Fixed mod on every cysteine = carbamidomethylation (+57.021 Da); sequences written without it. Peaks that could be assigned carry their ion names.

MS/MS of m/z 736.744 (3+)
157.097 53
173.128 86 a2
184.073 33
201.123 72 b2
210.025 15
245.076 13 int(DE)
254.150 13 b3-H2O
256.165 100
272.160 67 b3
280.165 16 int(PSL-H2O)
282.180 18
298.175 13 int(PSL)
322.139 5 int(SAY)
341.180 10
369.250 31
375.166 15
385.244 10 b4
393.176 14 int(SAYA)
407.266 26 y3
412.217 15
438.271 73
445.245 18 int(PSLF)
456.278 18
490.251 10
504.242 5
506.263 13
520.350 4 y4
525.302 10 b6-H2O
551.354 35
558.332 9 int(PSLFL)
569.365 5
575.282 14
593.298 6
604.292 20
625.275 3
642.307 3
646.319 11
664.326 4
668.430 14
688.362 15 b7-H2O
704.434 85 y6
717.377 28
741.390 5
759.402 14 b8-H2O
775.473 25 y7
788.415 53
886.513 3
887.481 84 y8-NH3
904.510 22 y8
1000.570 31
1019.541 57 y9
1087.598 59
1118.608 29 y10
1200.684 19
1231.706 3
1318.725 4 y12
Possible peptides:
1. SLAISAYALSLVDEAPSLFLK, 98%
PTMs: none | Chemical formula: C103H166N22O31 | Intensity explained: 50% | Protein's organism: Salmo salar | Measured neutral mass: 2207.210 Da | Termini: one end was not made by the enzyme

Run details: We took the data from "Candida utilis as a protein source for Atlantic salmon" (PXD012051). The sample derives from Salmo salar. The sample: material: blood plasma. Protease for the digest: trypsin. Tandem mass spectra were obtained on Q Exactive.